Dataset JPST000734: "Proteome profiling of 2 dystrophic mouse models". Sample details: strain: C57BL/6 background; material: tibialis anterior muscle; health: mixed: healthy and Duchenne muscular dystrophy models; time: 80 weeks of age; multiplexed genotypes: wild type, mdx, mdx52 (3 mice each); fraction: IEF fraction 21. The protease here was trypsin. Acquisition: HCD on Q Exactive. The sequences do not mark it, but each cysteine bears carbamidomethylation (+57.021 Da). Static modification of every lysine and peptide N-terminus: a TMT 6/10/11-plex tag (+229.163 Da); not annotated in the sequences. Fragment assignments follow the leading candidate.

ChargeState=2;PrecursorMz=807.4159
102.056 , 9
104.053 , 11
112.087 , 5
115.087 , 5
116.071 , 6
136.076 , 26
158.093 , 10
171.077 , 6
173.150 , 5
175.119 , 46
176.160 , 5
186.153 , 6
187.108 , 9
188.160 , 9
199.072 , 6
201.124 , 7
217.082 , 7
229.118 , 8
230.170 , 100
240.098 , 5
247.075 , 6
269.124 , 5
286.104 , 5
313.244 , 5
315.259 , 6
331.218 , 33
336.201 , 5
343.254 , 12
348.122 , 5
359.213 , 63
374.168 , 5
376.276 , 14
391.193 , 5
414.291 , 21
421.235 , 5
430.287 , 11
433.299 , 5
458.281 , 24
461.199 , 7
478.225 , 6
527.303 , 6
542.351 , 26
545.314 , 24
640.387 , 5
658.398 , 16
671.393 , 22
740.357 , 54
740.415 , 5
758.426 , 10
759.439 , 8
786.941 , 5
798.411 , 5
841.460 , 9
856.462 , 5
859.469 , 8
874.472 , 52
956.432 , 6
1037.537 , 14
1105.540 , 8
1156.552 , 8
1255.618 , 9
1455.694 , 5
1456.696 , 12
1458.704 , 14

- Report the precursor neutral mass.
  Subtract 1.00728 from the m/z and multiply the result by 2: 1612.817 Da.

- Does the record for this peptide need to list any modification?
  Nope.

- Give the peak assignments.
  175.119 y1 +R
391.193 y3 +SE
478.225 y4 +S
740.357 y6 +YV
956.432 y8 +TD
1156.552 y10 +SL
1255.618 y11 +V
359.213 b1 +E
458.281 b2 +V
545.314 b3 +S
658.398 b4 +L
759.439 b5 +T
874.472 b6 +D
1037.537 b7 +Y
158.093 y1-NH3
374.168 y3-NH3
461.199 y4-NH3
527.303 b3-H2O
640.387 b4-H2O
856.462 b6-H2O
331.218 a1
430.287 a2
798.411 p-H2O 2+
187.108 int VS
199.072 int TD-H2O
201.124 int SL
217.082 int TD
102.056 E immonium
112.087 R-NH3 immonium
136.076 Y immonium
230.170 whole tag

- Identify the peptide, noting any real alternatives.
  EVSLTDYVSSER (0.99)

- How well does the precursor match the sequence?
  A theoretical m/z of 807.4146 puts the error at +1.6 ppm.

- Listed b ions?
  b1, b2, b3, b4, b5, b6 and b7.